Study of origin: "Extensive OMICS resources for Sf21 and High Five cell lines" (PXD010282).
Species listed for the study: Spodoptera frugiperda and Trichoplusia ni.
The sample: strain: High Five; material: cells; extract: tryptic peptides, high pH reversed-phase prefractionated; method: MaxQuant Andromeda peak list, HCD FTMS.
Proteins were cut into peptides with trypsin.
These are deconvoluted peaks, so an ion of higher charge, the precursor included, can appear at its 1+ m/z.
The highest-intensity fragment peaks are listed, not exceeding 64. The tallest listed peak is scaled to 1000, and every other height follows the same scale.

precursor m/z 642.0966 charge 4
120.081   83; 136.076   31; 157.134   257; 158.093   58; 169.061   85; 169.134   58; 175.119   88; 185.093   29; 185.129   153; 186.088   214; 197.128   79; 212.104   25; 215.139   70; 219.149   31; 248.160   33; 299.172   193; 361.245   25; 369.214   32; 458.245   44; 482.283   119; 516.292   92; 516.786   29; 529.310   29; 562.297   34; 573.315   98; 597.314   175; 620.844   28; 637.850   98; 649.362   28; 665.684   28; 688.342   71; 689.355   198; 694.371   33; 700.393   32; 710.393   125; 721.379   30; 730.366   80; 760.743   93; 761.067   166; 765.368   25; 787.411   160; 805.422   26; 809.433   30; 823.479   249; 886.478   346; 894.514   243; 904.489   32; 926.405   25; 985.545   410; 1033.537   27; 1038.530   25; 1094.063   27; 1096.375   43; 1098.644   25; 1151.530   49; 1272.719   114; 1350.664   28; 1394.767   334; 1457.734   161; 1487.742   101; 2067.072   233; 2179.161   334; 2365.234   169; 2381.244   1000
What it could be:
1. ALTTLAAQHRDDAGLHALLDAVHR, probability 99%
PTMs: none
Chemical formula: C110H181N37O34
Theoretical neutral mass: 2564.3572 Da
Error: +0.0 ppm
Matched intensity: 53%
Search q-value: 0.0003
Protein's organism: Trichoplusia ni
Neutral mass: 2564.357 Da
Residues whose order the peaks leave open: A1-L2, A7-D11, A13-L15, A21-H23
Peak identities: 175.119 = y1 | 482.283 = y4 | 597.314 = y5 | 710.393 = y6 | 823.479 = y7 | 894.514 = y8 | 516.292 = y9^2 | 1272.719 = y12 | 694.371 = y13^2 | 665.684 = y18^3 | 1033.537 = y19^2 | 689.355 = y19^3 | 2179.161 = y20 | 760.743 = y21^3 | 2381.244 = y22 | 185.129 = b2 | 158.093 = y1-NH3 | 369.214 = b4-H2O | 2067.072 = b20-NH3 | 157.134 = a2 | 637.850 = precursor-NH3^4 | 197.128 = int LT-H2O | 215.139 = int LT